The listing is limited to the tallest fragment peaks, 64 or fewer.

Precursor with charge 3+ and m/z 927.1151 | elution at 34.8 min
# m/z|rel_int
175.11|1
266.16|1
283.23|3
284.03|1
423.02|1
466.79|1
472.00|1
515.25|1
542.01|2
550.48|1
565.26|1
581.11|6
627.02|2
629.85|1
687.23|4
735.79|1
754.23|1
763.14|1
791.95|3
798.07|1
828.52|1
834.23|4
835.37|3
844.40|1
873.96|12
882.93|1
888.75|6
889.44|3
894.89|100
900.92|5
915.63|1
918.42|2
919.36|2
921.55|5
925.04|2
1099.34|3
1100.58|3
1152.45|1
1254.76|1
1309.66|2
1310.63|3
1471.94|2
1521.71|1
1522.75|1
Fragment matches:
283.23,y4++
1100.58,y9
834.23,b7
1099.34,b10 +PPA
1521.71,b14
844.40,y7-H3PO4
581.11,y11-H3PO4++
791.95,y15-H3PO4++
894.89,p-H3PO4+++
835.37,b7 isotope
1522.75,b14 isotope
Peptide call: RDFTNEAPPAPLPDASASPLS(ph)PHRR (0.75) / RDFTNEAPPAPLPDASAS(ph)PLSPHRR (0.20)
Organism: Homo sapiens

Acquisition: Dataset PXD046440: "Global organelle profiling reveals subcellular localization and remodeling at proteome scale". Organisms in this study: Homo sapiens and Human coronavirus OC43. Recorded for this sample: strain: HEK293; material: cells. Cleaved with trypsin. Recorded with HCD fragmentation (instrument: Orbitrap Fusion Lumos). Low-resolution MS/MS; allow 0.5 m/z on fragment masses.